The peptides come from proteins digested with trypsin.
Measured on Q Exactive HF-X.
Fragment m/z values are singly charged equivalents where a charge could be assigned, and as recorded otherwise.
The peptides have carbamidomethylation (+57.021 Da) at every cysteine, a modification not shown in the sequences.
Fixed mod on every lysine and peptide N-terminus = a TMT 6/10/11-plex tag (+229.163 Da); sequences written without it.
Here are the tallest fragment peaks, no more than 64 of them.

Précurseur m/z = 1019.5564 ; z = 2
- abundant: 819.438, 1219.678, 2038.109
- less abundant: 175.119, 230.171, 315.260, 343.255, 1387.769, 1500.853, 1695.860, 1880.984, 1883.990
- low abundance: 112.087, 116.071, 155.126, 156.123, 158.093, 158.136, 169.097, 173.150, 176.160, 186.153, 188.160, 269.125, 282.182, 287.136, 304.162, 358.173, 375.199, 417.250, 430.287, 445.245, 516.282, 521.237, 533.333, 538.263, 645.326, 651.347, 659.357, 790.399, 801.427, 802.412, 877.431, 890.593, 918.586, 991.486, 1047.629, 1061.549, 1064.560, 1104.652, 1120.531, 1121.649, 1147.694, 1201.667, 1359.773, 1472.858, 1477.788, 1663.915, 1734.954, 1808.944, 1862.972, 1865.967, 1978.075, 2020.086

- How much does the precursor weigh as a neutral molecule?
  The neutral mass is 2037.098 Da, from (m/z − 1.00728) × 2.

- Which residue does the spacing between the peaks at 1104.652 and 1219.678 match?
  For a gap of 115.026, the match is aspartate (D), with residue mass 115.027.

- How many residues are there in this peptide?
  It contains 14 residues.

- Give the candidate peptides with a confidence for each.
  LSMKEGDPAIYAER
How sure: 99%

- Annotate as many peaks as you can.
  112.09: immonium R-17 | 158.09: y1-17 | 169.10: int PA | 175.12: y1 | 230.17: intact tag | 282.18: int PAI | 287.14: y2-17 | 304.16: y2 | 315.26: a1 | 343.26: b1 | 358.17: y3-17 | 375.20: y3 | 430.29: b2 | 445.25: int PAIY | 516.28: int PAIYA | 521.24: y4-17 | 533.33: a3 | 538.26: y4 | 645.33: int PAIYAE | 651.35: y5 | 659.36: int KEGD | 801.43: y7-18 | 802.41: y7-17 | 819.44: y7 | 890.59: a4 | 918.59: b4 | 991.49: y9 | 1047.63: b5 | 1104.65: b6 | 1120.53: y10 | 1201.67: b7-18 | 1219.68: b7 | 1359.77: a9 | 1387.77: b9 | 1472.86: a10 | 1477.79: y11 | 1500.85: b10 | 1663.92: b11 | 1695.86: y13 | 1734.95: b12 | 2038.11: p

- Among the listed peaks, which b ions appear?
  b1, b2, b4, b5, b6, b7, b9, b10, b11 and b12.

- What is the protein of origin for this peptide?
  Testin (TES, Q9UGI8), residues 241 to 254.

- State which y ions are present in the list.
  y1, y2, y3, y4, y5, y7, y9, y10, y11 and y13.

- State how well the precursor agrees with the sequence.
  m/z (calc) = 1019.5558; error = +0.6 ppm.